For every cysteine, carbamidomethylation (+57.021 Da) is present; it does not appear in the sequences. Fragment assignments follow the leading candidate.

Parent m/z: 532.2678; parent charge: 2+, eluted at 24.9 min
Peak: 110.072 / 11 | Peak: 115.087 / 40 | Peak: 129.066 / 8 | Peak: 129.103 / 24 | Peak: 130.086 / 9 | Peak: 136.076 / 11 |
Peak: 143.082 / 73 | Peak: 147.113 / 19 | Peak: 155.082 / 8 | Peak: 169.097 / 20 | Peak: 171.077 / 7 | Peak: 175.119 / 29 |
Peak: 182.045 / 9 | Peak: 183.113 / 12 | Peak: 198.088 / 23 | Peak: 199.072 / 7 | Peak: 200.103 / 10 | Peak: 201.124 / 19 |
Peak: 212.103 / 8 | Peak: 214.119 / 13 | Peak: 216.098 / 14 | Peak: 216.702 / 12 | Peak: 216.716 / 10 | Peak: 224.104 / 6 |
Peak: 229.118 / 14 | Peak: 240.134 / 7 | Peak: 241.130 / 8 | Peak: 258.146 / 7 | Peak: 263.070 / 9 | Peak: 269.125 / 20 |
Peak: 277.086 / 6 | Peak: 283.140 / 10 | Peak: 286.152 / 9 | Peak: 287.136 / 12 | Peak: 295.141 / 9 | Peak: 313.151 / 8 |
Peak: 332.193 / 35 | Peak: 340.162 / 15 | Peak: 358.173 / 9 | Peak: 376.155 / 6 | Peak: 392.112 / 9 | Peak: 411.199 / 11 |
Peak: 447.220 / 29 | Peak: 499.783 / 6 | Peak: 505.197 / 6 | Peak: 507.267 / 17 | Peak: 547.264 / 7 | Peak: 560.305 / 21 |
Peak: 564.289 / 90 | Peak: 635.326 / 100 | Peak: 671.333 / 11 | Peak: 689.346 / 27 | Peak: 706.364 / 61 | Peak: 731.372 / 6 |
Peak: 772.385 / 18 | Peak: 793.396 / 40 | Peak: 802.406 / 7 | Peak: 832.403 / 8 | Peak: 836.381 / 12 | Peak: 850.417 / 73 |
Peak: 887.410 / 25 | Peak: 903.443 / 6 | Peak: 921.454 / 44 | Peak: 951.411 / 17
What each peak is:
y1 175.12
y4 507.27
y5 564.29
y6 635.33
y7 706.36
y8 793.40
y9 850.42
y10 921.45
b2 143.08
b3 214.12
b5 358.17
y2-NH3 286.15
y5-NH3 547.26
y9-H2O 832.40
y10-H2O 903.44
b5-H2O 340.16
b6-H2O 411.20
a2 115.09
AG internal 129.07
AGS-H2O internal 198.09
AAG internal 200.10
AGS internal 216.10
AAGS internal 287.14
Match: AAAGSAAGGFQR
Assignment confidence: almost certain
Runners-up: none
PTMs: none | Chemical formula: C44H70N16O15 | Source protein: AT-rich interactive domain-containing protein 1B (ARID1B, Q8NFD5) | Position in protein: 476-487 | Species: Homo sapiens
Probable co-eluting peptide: LDM(ox)EIDGQK [z=2] - y1 147.11, b2 229.12, y3 332.19, b3 376.16, y4 447.22, b4 505.20, y5 560.31, y6 689.35, y7 836.38, y8 951.41

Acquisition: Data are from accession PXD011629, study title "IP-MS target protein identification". Conditions of this sample: material: SDS-PAGE gel band of immunoprecipitate; treatment: immunoprecipitation with monoclonal antibody; extract: antibody pull-down, in-gel digest. The digestion used trypsin. The fragments were produced by HCD.